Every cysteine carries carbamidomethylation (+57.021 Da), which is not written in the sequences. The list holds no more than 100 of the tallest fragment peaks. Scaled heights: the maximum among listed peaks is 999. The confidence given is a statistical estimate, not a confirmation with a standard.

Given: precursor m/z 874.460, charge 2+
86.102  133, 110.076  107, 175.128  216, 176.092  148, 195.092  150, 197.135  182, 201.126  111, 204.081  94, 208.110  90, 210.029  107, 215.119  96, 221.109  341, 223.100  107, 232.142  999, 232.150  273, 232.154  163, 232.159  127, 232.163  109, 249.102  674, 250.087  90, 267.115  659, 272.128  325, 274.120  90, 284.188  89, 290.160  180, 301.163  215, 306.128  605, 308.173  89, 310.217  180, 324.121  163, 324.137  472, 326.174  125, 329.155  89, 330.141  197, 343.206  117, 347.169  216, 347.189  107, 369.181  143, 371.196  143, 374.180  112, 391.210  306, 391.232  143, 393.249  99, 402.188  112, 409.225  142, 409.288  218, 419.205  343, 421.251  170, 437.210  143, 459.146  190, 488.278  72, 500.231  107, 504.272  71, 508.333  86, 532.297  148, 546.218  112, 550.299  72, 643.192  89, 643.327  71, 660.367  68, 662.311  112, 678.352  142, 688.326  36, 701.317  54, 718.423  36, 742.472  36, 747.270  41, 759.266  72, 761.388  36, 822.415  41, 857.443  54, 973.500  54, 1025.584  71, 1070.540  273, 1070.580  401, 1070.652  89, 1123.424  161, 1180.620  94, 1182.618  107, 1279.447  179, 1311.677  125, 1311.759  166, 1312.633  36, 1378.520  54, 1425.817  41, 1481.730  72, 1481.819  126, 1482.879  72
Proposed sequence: EHGLLQPVLVVSEN[+0.9840]GR
Probability: 0.99
Mods: deamidation on N14
Elemental formula: C76H126N22O25
Theoretical neutral mass: 1746.9264 Da
Share of listed intensity explained: 49%
Bonds covered: 10 of 15
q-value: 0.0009
Protein match: Probable chromosome-partitioning protein ParB (parB, O25758)
Taxon: Helicobacter pylori
Order not shown by the fragments: E1-H2, V8-L9, V11-E13, G15-R16
Assignments:
232.14 → y2
347.17 → y3
662.31 → y6
761.39 → y7
973.50 → y9
1070.58 → y10
1311.76 → y12
1481.82 → y14
267.12 → b2
324.14 → b3
437.21 → b4
550.30 → b5
678.35 → b6
215.12 → y2-NH3
329.16 → y3-H2O
330.14 → y3-NH3
546.22 → y5-NH3
1180.62 → y11-H2O
249.10 → b2-H2O
306.13 → b3-H2O
419.21 → b4-H2O
532.30 → b5-H2O
660.37 → b6-H2O
857.44 → b8-NH3
409.23 → a4
308.17 → int(HGL)
310.22 → int(PVL)
409.29 → int(PVLV)
421.25 → int(HGLL)

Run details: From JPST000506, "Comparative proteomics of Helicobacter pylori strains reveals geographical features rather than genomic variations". Sample details: organism: Helicobacter pylori. The protease here was trypsin.